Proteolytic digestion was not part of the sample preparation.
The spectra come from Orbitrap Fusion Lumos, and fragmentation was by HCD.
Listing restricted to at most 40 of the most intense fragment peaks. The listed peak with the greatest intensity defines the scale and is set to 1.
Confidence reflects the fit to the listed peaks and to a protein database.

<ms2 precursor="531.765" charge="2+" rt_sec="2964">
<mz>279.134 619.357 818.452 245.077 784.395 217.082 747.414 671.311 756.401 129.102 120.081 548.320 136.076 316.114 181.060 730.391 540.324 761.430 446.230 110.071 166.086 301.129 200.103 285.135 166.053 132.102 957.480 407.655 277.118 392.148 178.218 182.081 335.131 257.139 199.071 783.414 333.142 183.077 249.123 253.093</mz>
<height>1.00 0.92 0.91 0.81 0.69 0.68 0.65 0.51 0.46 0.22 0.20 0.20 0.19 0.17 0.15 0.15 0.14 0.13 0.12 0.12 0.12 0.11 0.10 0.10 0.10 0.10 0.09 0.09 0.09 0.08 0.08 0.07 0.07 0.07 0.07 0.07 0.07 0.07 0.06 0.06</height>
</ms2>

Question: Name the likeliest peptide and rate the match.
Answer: DEAQARIPY (confident)

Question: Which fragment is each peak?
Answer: 279.13 -> y2; 619.36 -> y5; 818.45 -> y7; 245.08 -> b2; 784.40 -> b7; 217.08 -> a2; 747.41 -> y6; 671.31 -> b6; 756.40 -> a7; 548.32 -> y4; 136.08 -> immonium Y; 316.11 -> b3; 730.39 -> y6-NH3; 200.10 -> int AQ; 182.08 -> y1

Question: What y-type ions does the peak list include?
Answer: y1, y2, y4, y5, y6 and y7.

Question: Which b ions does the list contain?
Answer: b2, b3, b6 and b7.

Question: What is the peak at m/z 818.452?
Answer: m/z 818.452 is identified as y7, representing the last 7 residues (AQARIPY), charge 1+.

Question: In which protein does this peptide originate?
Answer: 5'-3' exonuclease PLD3 (PLD3, Q8IV08), residues 403 to 411.